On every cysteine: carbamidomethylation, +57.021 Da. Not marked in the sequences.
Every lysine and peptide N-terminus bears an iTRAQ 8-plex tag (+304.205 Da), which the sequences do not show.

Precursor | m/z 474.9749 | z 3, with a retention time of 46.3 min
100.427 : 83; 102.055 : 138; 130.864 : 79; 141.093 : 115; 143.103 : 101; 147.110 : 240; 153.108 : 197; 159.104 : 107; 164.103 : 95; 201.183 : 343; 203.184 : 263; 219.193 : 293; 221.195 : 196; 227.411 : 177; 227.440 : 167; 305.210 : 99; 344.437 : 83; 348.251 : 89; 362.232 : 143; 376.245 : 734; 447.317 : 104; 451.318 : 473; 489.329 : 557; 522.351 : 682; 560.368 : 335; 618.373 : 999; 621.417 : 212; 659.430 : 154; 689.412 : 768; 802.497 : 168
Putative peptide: ALEALVAK, 99%
Modifications: only the fixed ones
Elemental formula: C51[13C]14H115N15[15N]2O17
Mass error: -2.7 ppm
Intensity explained: 60%
Cleavages seen: 7 of 7
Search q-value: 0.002
Neutral mass: 1421.903 Da
Matched peaks: [(451.318, "y1"), (522.351, "y2"), (621.417, "y3"), (376.245, "b1"), (489.329, "b2"), (618.373, "b3"), (689.412, "b4"), (802.497, "b5"), (348.251, "a1"), (102.055, "immonium E"), (305.210, "cleaved tag")]

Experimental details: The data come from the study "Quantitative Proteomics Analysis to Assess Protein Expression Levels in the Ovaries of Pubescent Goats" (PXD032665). The sample is from Capra hircus. The sample: strain: Anhui white goat; material: ovary; itraq mix: prepubertal and pubertal ovaries. The digestion used trypsin. The mass spectrometer was Q Exactive HF.